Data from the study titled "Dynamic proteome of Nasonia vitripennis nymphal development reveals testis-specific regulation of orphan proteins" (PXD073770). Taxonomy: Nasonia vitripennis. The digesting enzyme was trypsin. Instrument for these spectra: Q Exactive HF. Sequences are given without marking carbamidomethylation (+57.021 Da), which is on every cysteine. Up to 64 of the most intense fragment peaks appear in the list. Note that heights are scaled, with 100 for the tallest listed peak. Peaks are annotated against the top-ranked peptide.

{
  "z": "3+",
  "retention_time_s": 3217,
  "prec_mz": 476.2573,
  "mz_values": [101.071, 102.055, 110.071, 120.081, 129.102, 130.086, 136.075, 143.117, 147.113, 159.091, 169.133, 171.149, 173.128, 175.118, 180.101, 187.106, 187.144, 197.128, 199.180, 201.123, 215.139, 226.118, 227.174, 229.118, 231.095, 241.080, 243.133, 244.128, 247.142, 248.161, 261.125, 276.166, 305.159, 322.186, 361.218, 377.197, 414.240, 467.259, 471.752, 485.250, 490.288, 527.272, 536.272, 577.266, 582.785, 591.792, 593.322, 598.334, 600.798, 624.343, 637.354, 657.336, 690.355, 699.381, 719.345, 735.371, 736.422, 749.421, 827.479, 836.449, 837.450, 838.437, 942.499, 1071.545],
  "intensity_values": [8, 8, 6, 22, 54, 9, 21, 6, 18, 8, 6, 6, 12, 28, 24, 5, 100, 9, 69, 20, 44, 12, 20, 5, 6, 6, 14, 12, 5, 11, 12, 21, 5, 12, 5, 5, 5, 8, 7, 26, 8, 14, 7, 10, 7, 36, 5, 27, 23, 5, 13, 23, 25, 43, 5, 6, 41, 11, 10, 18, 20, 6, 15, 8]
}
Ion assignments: 175.118 -> y1+ +R | 322.186 -> y2+ +F | 485.250 -> y3+ +Y | 598.334 -> y4+ +L | 699.381 -> y5+ +T | 827.479 -> y6+ +K | 414.240 -> y6++ | 1071.545 -> y8+ +ED | 536.272 -> y8++ | 600.798 -> y9++ +E | 657.336 -> y10++ +L | 227.174 -> b2+ +LL | 471.752 -> b8++ | 305.159 -> y2-NH3+ | 527.272 -> y8-H2O++ | 591.792 -> y9-H2O++ | 199.180 -> a2+ | 187.144 -> int. TL-CO | 197.128 -> int. TL-H2O | 215.139 -> int. TL | 243.133 -> int. LE | 244.128 -> int. DK | 102.055 -> immonium E | 120.081 -> immonium F | 136.075 -> immonium Y
Best match: LLEEDKTLYFR 0.99
Modified residues: none
Monoisotopic mass: 1425.7504 Da
Precursor mass error: -0.2 ppm
Intensity explained: 56%
Bonds covered: 9 of 10
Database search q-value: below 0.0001
Protein match: CRAL-TRIO domain-containing protein (A0A7M7QIM4)
Measured neutral mass: 1425.750 Da
Order taken from the database: E4-D5